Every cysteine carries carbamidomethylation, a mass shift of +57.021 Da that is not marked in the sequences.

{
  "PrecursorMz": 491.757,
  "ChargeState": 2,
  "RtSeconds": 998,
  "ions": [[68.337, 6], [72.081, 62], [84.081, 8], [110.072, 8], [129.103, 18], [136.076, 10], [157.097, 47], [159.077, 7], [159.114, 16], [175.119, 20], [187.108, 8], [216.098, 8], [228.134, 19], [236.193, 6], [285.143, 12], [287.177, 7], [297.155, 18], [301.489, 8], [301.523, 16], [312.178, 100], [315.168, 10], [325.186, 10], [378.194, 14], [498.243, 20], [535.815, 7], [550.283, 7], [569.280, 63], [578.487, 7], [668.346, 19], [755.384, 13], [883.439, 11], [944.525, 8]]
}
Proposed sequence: VGASVAADHR (0.99)
Molecular formula: C40H67N15O14 | Calculated mass: 981.4992 Da | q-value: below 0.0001 | Stretches of unproven order: A7-D8
Ion assignments:
mz,ion
72.081,imm(V)
110.072,imm(H)
129.103,a2
157.097,b2
159.077,int(AS)
159.114,int(SV-CO)
175.119,y1
187.108,int(SV)
216.098,int(GAS)
228.134,b3
285.143,y5++
297.155,b4-H2O
312.178,y2
315.168,b4
378.194,y7++
498.243,y4
569.280,y5
668.346,y6
755.384,y7
883.439,y9

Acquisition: The biological material was derived from Streptomyces peucetius subsp. caesius. Protein digestion was performed with trypsin. Note that the data were acquired on Q Exactive HF with HCD fragmentation.